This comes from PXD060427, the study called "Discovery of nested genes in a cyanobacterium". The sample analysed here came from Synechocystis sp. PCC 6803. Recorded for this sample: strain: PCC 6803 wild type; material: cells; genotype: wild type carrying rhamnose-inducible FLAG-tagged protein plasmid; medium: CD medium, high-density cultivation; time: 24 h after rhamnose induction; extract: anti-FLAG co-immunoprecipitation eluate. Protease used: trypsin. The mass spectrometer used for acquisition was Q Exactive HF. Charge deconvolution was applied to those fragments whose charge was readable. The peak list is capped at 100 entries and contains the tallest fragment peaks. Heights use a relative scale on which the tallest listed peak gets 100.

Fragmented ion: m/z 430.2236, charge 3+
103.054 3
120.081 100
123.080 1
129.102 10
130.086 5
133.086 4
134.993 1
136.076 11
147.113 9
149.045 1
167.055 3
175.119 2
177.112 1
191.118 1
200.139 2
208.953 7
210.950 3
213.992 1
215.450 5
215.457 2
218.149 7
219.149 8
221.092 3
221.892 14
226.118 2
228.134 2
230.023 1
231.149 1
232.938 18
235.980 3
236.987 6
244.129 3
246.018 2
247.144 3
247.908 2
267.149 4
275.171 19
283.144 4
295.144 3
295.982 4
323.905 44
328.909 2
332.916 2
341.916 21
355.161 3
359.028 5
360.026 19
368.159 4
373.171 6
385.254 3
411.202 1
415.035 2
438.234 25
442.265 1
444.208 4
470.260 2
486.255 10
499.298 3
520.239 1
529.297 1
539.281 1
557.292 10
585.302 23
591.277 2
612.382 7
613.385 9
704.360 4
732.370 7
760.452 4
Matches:
- DKEIAFFYGAK (secure)
Molecular formula: C62H89N13O17
Theoretical neutral mass: 1287.6499 Da
Mass error: -0.7 ppm
Explained intensity: 54%
Cleavages seen: 9 of 10
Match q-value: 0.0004
Taxon: Synechocystis sp.
Measured neutral mass: 1287.649 Da
Residues the ladder does not order: D1-K2
Fragment annotation:
120.081 → F immonium
438.234 → y4
585.302 → y5
275.171 → y3
136.076 → Y immonium
557.292 → b5
486.255 → b4
129.102 → y1-18
147.113 → y1
732.370 → y6
218.149 → y2
373.171 → b3
130.086 → y1-17
368.159 → int FYG
267.149 → int FF-28
704.360 → b6
355.161 → b3-18
244.129 → b2
221.092 → int YG
295.144 → int FF
200.139 → y2-18
226.118 → b2-18
529.297 → a5
539.281 → b5-18
442.265 → int KEIA